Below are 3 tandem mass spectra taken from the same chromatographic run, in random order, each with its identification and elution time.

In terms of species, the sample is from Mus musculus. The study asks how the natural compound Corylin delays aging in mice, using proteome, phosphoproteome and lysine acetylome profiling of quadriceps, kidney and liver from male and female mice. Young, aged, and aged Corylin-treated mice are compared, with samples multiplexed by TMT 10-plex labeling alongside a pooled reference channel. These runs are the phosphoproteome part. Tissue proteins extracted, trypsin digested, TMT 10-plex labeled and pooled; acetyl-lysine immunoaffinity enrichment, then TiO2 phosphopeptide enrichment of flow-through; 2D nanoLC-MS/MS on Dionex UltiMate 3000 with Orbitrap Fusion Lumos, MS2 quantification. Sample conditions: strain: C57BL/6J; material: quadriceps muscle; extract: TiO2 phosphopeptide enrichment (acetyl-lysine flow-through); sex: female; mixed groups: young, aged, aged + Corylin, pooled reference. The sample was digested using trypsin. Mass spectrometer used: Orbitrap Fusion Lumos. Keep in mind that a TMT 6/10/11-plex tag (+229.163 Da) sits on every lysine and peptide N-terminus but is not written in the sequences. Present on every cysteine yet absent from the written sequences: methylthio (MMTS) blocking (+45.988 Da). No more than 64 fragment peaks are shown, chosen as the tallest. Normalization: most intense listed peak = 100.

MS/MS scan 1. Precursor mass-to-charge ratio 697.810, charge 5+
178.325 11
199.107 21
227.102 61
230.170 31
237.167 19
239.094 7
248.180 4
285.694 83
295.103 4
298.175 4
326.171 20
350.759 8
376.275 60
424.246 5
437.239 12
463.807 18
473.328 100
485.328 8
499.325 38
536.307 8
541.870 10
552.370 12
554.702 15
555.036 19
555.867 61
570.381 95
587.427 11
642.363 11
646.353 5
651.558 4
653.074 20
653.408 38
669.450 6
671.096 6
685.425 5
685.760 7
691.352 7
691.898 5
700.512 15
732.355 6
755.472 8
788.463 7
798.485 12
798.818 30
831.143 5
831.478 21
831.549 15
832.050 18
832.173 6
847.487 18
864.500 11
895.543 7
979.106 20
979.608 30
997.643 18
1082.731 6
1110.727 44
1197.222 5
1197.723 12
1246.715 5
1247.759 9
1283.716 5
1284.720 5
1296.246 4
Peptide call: KIPEAIPPKPES[+79.9663]PPLEVPEVPPK
Match confidence: confident, 99%
Fragment matches: y1 376.275; y2 473.328; y2 2+ 237.167; y3 570.381; y3 2+ 285.694; y4 669.450; y5 798.485; y6 895.543; b1 587.427; b2 700.512; b2 2+ 350.759; b4 2+ 463.807; b5 997.643; b5 2+ 499.325; b6 1110.727; b6 2+ 555.867; b9 2+ 831.549; b9 3+ 554.702; b16 3+ 831.143; y3-H2O 552.370; b12-H3PO4 2+ 979.106; b16-H3PO4 2+ 1197.222; a6 1082.731; PE-CO internal 199.107; PE internal 227.102; EVP internal 326.171; PPLE internal 437.239; PPLEV internal 536.307; whole tag 230.170; b9 3+ iso1 555.036; b9 2+ iso1 832.050; b12-H3PO4 2+ iso1 979.608; b16-H3PO4 2+ iso1 1197.723
RT: 63.7 min

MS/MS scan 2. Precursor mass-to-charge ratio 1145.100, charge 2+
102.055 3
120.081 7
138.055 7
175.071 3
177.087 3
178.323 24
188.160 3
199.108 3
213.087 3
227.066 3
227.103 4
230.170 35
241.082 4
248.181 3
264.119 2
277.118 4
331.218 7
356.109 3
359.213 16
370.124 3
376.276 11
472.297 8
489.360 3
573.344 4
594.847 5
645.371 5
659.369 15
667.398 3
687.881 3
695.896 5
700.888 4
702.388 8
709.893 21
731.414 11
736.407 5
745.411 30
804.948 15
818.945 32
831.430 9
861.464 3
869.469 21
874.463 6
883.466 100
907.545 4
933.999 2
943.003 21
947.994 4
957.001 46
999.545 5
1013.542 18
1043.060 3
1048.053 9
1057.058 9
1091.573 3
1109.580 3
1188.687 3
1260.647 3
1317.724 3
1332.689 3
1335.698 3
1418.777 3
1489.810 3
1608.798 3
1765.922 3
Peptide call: ELTEEKETAFEFLSSA
Match confidence: confident, 99%
Fragment matches: y2 177.087; y3 264.119; b1 359.213; b2 472.297; b3 573.344; b4 702.388; b5 831.430; b6 1188.687; b7 1317.724; b8 1418.777; b8 2+ 709.893; b9 1489.810; b9 2+ 745.411; b10 2+ 818.945; b11 1765.922; b11 2+ 883.466; b12 2+ 957.001; b13 2+ 1013.542; b14 2+ 1057.058; b8-H2O 2+ 700.888; b9-H2O 2+ 736.407; b11-H2O 2+ 874.463; b12-H2O 2+ 947.994; b14-H2O 2+ 1048.053; b15-H2O 2+ 1091.573; a1 331.218; SS internal 175.071; FE internal 277.118; immonium E 102.055; immonium F 120.081; whole tag 230.170
RT: 78.4 min

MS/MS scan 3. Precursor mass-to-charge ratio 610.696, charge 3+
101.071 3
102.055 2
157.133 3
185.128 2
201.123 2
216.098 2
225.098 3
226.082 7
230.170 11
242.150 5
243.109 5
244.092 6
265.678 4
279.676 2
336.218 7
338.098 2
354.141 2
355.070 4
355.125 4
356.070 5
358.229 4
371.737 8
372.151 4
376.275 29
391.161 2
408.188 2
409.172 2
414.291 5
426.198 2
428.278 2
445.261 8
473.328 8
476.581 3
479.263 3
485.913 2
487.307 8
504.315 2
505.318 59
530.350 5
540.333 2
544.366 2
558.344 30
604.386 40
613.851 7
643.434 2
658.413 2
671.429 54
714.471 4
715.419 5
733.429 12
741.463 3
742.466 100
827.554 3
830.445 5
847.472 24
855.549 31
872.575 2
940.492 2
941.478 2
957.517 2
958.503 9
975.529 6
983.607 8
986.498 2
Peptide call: QSILAIQNEVEK
Match confidence: confident, 99%
Fragment matches: y1 376.275; y2 505.318; y3 604.386; y4 733.429; y5 847.472; y6 975.529; b1 358.229; b2 445.261; b3 558.344; b4 671.429; b5 742.466; b6 855.549; b7 983.607; y2-H2O 487.307; y4-H2O 715.419; y5-NH3 830.445; y6-H2O 957.517; y6-NH3 958.503; y6-H2O 2+ 479.263; b3-H2O 540.333; a3 530.350; a4 643.434; a5 714.471; a6 827.554; LA-CO internal 157.133; LA internal 185.128; SI internal 201.123; NE-CO internal 216.098; NE-H2O internal 226.082; IQ internal 242.150; QN internal 243.109; NE internal 244.092; QNE-H2O internal 354.141; QNE internal 372.151; immonium Q 101.071; immonium E 102.055; whole tag 230.170
RT: 59.7 min